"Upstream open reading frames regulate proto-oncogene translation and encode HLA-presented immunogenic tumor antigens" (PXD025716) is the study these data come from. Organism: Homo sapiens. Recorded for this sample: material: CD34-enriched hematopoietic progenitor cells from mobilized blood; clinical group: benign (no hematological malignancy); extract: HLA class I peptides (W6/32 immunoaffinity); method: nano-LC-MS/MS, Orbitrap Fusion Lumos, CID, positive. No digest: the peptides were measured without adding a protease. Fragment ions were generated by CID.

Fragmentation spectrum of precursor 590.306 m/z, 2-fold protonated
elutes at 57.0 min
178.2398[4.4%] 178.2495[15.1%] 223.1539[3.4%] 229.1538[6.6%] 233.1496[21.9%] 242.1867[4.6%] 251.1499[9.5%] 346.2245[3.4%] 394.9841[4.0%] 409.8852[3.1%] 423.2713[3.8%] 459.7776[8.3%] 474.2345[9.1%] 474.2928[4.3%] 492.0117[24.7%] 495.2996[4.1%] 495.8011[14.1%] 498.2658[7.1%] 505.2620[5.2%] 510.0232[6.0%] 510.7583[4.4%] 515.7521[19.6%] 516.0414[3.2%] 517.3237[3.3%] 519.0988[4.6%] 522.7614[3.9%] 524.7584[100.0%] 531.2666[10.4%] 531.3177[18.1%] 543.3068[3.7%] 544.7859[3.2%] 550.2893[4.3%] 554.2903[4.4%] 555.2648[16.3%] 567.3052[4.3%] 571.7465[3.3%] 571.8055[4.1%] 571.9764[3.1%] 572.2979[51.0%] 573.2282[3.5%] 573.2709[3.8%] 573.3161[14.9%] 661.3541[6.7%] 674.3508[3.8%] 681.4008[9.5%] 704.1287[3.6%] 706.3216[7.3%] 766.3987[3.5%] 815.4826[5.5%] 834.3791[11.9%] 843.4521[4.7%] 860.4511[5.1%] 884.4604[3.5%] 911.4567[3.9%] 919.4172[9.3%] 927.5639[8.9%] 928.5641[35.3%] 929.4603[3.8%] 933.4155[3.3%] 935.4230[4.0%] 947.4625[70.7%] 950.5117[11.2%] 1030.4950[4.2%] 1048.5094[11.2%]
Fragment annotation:
b8(2+): 524.7584
b7: 947.4625
y2: 233.1496
b8-H2O(2+): 515.7521
b6: 834.3791
b8: 1048.5094
b2: 251.1499
b7(2+): 474.2345
b5: 706.3216
y4: 474.2928
b8-H2O: 1030.4950
y7-H2O: 911.4567
y7: 929.4603
y6: 766.3987
a2: 223.1539
Putative peptide: IHYYEQITL
Estimated confidence: 99%
Modifications: none
Formula: C56H82N12O16
Share of listed intensity explained: 42%
Backbone bonds with an ion: 6 of 8
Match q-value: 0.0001
Protein: CMP-N-acetylneuraminate-beta-galactosamide-alpha-2,3-sialyltransferase 4 (ST3GAL4, Q11206)
Location: 293-301
Organism: Homo sapiens
Measured neutral mass: 1178.597 Da